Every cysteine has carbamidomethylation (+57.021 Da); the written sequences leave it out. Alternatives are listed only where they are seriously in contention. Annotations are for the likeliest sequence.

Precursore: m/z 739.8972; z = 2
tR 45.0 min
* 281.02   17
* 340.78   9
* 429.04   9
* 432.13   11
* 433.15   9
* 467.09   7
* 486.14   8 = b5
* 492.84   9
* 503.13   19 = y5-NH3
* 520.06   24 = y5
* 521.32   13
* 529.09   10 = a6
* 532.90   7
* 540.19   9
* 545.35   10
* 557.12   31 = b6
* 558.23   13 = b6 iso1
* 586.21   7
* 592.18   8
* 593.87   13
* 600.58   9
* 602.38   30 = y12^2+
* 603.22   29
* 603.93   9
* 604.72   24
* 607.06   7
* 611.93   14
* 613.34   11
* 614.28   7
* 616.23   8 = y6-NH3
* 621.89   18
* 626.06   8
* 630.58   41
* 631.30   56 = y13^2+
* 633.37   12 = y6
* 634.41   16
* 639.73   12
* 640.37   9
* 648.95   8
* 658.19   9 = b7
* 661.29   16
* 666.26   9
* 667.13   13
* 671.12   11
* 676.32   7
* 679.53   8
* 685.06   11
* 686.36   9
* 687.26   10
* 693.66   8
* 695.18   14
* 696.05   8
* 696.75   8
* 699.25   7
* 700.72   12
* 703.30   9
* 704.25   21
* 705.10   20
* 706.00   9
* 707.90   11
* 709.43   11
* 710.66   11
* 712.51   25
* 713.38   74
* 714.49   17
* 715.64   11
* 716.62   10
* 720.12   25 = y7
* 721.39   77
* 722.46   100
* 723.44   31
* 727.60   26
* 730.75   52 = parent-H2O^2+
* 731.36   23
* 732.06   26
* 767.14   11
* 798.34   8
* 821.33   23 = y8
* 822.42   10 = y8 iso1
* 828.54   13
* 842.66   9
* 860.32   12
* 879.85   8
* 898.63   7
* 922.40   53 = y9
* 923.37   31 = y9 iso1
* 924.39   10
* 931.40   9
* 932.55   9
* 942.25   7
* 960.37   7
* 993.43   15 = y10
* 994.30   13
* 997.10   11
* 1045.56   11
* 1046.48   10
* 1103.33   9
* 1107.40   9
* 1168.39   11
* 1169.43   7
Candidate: FAGPLATTSLSTNAK [98%]
Modifications: none
Formula: C65H107N17O22
Matched intensity: 26%
Cleavages seen: 8 of 14
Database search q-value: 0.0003
Measured neutral mass: 1477.780 Da

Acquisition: The digesting enzyme was trypsin. The technique used to fragment the peptides was CID. MS2 resolution: low (0.5 m/z tolerance).